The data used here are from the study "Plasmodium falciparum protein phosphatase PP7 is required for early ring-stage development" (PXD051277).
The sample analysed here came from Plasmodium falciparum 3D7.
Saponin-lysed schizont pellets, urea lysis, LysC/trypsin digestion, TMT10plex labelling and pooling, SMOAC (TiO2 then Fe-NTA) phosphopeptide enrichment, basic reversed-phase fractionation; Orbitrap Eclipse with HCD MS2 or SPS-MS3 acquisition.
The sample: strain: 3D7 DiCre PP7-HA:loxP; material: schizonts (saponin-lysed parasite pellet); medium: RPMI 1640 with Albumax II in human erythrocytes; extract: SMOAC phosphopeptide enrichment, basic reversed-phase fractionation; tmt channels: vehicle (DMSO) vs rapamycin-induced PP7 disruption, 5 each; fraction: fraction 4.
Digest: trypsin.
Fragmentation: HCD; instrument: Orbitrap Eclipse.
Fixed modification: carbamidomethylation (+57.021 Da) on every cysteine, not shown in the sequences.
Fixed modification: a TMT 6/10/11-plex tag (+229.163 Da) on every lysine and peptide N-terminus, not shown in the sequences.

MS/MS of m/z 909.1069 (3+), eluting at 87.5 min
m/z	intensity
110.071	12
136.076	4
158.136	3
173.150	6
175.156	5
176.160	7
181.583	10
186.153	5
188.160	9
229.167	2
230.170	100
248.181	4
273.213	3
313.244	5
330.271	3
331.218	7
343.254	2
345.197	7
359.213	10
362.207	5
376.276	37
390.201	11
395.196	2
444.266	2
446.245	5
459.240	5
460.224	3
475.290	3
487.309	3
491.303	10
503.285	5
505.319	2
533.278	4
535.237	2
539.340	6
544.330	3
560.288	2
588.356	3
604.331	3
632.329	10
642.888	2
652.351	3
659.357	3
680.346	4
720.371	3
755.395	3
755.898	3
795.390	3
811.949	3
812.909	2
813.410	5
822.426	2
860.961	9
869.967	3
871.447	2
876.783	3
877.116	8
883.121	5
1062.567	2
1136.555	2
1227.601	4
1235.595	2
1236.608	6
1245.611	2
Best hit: ESSFLDEKDDS(ph)LTNDDK (confidence 50%); alternatively ESSFLDEKDDSLT(ph)NDDK (confidence 45%)
Taxon: Plasmodium falciparum
Peaks accounted for, taking the likeliest candidate: 230.170 (whole tag), 331.218 (a1), 359.213 (b1), 376.276 (y1), 446.245 (b2), 459.240 (y6-17^2+), 491.303 (y2), 533.278 (b3), 652.351 (a4), 680.346 (b4), 720.371 (y4), 755.395 (b9^2+), 755.898 (b9^2+ isotope), 812.909 (b10^2+)